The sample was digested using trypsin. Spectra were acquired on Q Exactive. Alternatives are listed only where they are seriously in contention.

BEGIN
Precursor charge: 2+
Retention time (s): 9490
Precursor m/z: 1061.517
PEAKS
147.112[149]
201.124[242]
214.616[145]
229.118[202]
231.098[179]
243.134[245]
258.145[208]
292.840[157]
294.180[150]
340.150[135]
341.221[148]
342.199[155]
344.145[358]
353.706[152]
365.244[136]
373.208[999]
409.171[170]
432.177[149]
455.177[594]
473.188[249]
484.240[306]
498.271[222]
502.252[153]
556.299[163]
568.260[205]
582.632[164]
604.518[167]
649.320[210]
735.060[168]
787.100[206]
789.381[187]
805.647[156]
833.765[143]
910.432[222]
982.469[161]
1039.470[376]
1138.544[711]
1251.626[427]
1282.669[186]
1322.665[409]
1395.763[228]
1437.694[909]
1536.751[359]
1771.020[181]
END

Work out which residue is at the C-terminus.
Lysine [K].

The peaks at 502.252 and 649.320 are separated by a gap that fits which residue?
The match is phenylalanine (F): gap 147.068, residue mass 147.068.

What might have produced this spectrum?
- ELDDLVDAIVENFFEPEK, almost certain, 99%

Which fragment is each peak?
- y1, 147.112
- int(LD-28), 201.124
- int(LD), 229.118
- b2, 243.134
- y2-18, 258.145
- b3-18, 340.150
- int(LDD), 344.145
- y3, 373.208
- b4-18, 455.177
- b4, 473.188
- y4-18, 484.240
- y4, 502.252
- b5-18, 568.260
- y5, 649.320
- y7, 910.432
- y8, 1039.470
- y9, 1138.544
- y10, 1251.626
- y11, 1322.665
- y12, 1437.694
- y13, 1536.751

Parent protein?
Phosphoglucomutase 2 (pgm2, A0A8C4IV70), residues 590 to 607.

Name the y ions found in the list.
y1, y3, y4, y5, y7, y8, y9, y10, y11, y12 and y13.

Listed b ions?
b2 and b4.

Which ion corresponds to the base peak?
m/z 373.208 is y3: the last 3 residues (PEK), charge 1+.